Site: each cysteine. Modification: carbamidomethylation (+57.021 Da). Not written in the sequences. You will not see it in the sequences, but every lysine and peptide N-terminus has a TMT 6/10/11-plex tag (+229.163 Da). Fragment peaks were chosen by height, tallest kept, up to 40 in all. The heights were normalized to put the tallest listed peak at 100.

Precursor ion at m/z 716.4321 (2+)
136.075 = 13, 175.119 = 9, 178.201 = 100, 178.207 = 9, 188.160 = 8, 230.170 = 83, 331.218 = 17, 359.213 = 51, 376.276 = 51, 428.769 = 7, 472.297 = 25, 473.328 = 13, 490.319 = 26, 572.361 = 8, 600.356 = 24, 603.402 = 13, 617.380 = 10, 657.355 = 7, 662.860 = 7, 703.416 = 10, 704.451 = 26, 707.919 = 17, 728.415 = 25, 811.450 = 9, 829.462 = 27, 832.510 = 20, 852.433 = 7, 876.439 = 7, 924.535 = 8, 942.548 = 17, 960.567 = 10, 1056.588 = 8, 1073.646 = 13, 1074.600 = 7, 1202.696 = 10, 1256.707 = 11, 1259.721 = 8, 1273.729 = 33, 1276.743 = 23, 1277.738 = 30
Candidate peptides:
1) ELQQTINK, probability 0.99
PTMs: only the fixed ones; Chemical formula: C57[13C]8H112N14[15N]2O19; Monoisotopic mass: 1430.8499 Da; Precursor mass error: -0.2 ppm; Matched intensity: 59%; Measured neutral mass: 1430.850 Da; Order not fixed by the main ion series: none
Fragment ions: [(230.170, "whole tag"), (331.218, "a1"), (359.213, "b1"), (376.276, "y1"), (472.297, "b2"), (490.319, "y2"), (572.361, "a3"), (600.356, "b3"), (603.402, "y3"), (704.451, "y4"), (707.919, "precursor-NH3++"), (728.415, "b4"), (811.450, "b5-H2O"), (829.462, "b5"), (832.510, "y5"), (924.535, "b6-H2O"), (942.548, "b6"), (960.567, "y6"), (1056.588, "b7"), (1073.646, "y7")]

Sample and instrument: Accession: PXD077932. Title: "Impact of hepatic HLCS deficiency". Sample: Mus musculus. The sample: run type: fraction series; material: liver; genotype: Hlcs floxed; time: 24 h fasted; tmt mix: eGFP-injected control and iCre-injected Hlcs liver knockout; fraction: 3. The digesting enzyme was trypsin. Fragmentation by HCD; spectra measured on Orbitrap Fusion Lumos.